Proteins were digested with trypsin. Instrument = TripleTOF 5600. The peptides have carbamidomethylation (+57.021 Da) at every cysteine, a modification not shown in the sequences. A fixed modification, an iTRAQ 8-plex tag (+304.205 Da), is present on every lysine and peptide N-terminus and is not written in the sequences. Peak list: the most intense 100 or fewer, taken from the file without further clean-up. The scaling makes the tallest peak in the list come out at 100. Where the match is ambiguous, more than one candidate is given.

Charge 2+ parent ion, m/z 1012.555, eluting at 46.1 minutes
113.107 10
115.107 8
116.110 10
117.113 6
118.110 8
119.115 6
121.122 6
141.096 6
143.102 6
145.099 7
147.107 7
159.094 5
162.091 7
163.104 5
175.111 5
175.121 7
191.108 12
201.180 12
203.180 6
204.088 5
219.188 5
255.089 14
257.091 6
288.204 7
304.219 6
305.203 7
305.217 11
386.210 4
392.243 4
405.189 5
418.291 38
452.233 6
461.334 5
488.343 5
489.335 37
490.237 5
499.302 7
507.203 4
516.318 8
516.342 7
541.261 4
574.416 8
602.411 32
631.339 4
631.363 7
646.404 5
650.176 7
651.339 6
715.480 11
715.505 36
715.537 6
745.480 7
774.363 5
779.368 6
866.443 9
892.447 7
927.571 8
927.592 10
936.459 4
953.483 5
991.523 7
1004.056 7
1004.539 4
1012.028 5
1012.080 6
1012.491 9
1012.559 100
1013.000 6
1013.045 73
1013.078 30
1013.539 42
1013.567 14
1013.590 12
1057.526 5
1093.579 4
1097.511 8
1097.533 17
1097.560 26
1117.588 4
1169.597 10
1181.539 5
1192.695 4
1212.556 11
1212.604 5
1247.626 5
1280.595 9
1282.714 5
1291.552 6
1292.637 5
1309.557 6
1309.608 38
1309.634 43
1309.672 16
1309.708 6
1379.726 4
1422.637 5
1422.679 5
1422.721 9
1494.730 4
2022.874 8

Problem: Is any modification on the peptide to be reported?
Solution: Yes. Reportable: deamidation on N6.

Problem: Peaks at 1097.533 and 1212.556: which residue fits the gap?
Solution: The spacing comes out at 115.023. That corresponds to asparagine (N) with deamidation, residue mass 115.027.

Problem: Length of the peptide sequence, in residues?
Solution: Residues: 16.

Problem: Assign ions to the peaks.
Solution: 113.11 tag reporter | 115.11 tag reporter | 116.11 tag reporter | 117.11 tag reporter | 118.11 tag reporter | 119.12 tag reporter | 121.12 tag reporter | 175.12 y1 | 418.29 b1 | 452.23 y3 | 461.33 a2 | 489.34 b2 | 574.42 a3 | 602.41 b3 | 715.51 b4 | 927.59 b6 | 936.46 y8-NH3 | 953.48 y8 | 1004.06 precursor-NH3(2+) | 1012.56 precursor(2+) | 1097.53 y10 | 1212.56 y11 | 1309.61 y12 | 1422.72 y13

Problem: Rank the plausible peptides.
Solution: LALLPN(+0.98)GSPSGLFYNR, firm

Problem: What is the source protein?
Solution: (+)-neomenthol dehydrogenase (Ahy_B02g058011, A0A445ADL2), residues 275 to 290; the same sequence is also encoded elsewhere (other genes: 1).